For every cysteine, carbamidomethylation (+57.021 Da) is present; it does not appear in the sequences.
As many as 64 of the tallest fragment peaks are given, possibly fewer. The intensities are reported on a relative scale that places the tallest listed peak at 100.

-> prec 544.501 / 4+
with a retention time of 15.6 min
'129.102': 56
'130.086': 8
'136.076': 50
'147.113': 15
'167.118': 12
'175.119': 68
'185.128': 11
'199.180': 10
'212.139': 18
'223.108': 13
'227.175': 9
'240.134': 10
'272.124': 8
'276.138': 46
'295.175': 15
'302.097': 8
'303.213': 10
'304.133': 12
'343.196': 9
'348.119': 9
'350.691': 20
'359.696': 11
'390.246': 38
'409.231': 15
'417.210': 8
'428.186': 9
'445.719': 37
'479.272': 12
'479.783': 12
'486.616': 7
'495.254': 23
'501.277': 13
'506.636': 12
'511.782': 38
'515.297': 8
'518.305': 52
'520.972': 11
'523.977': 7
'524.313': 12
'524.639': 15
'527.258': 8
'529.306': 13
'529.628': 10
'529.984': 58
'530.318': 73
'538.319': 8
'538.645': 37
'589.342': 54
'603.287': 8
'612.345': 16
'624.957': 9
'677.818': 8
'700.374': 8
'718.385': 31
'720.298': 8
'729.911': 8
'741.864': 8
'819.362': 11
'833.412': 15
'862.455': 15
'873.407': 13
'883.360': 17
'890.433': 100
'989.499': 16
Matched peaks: imm. Y (136.08); y1 (175.12); y6(3+) (240.13); int VGD (272.12); a3 (276.14); y5(2+) (295.18); int GDE (302.10); y2 (303.21); b3 (304.13); y6-H2O(2+) (350.69); y6(2+) (359.70); y3 (390.25); y7(2+) (417.21); y8(2+) (445.72); y9(2+) (495.25); y4-NH3 (501.28); y4 (518.31); y5 (589.34); y6-H2O (700.37); y6 (718.39); b13-H2O(2+) (720.30); y7 (833.41); y8-NH3 (873.41); y8 (890.43); y9 (989.50)
Shortlist:
1. M(ox)VGMGQKDCYVGDEAQSKR [80%]
2. MVGM(ox)GQKDCYVGDEAQSKR [20%]
Protein match: Beta-actin-like protein 2 (ACTBL2, Q562R1)
Protein positions: 45-63

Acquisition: Species sampled: Homo sapiens. Conditions of this sample: clinical group: histologically normal; time: adult; material: natural killer cells; extract: basic reversed-phase peptide fractionation; method: basic reversed-phase fractionation, LTQ Orbitrap Elite; fraction: 24. Fragmented by HCD.